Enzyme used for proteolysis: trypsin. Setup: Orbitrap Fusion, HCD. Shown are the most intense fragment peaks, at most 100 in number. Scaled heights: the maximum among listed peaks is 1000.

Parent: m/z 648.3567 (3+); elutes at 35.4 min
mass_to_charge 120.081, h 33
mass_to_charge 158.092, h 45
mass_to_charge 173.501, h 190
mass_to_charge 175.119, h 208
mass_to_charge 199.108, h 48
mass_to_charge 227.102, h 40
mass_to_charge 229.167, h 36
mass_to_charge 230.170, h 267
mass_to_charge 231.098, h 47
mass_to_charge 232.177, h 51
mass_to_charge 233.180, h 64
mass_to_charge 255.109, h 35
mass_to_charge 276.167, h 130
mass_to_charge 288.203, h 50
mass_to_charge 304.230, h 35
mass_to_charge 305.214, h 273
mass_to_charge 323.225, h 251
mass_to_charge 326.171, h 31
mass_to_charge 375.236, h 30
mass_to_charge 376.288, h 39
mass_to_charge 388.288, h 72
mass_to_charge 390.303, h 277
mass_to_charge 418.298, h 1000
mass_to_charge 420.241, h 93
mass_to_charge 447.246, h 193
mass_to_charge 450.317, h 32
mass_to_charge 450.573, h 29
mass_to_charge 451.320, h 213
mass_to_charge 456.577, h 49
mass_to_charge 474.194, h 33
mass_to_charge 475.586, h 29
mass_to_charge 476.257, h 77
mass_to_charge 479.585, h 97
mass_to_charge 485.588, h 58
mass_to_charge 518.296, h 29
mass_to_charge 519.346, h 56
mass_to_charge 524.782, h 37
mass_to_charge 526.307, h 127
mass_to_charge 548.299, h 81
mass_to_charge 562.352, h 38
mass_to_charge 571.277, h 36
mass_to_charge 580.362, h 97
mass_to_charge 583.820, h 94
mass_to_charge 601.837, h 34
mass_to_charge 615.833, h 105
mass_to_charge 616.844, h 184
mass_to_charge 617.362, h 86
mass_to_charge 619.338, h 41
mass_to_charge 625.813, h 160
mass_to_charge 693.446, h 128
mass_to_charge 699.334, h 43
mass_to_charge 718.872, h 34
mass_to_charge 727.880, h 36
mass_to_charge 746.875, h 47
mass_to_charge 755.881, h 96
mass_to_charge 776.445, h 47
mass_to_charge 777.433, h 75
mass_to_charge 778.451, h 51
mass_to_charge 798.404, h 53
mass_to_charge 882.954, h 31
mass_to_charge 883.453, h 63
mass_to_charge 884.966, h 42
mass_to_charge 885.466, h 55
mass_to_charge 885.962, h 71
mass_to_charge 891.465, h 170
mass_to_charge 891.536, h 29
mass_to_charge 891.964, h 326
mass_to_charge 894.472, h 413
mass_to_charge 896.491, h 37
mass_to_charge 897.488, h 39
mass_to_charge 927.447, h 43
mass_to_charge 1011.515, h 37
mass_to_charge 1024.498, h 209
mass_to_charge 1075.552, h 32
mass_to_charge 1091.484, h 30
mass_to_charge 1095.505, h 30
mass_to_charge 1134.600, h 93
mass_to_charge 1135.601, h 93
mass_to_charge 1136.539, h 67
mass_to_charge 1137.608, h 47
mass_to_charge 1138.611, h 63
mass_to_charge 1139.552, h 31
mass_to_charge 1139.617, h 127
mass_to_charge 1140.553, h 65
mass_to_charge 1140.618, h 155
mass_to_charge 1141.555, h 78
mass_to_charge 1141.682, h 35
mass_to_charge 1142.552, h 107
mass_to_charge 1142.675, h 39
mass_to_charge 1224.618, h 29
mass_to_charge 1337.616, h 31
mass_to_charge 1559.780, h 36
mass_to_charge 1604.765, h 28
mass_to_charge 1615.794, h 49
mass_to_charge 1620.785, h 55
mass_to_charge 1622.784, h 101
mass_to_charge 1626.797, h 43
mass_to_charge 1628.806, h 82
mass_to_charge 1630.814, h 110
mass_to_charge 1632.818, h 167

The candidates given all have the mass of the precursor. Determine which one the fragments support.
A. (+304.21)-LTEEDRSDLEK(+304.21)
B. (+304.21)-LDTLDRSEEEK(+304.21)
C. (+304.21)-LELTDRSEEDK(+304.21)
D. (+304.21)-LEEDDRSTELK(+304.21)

Result: A, (+304.21)-LTEEDRSDLEK(+304.21). The b and y ions that match come to 12 for A, 4 for B, 3 for C and 5 for D.

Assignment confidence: confident
Annotation:
305.21	cleaved tag
390.30	a1
418.30	b1
451.32	y1
474.19	int DRSD
519.35	b2
524.78	b6++
526.31	y6++
562.35	y2-H2O
580.36	y2
583.82	y7++
625.81	b8++
693.45	y3
746.88	b10++
777.43	b4
1135.60	b7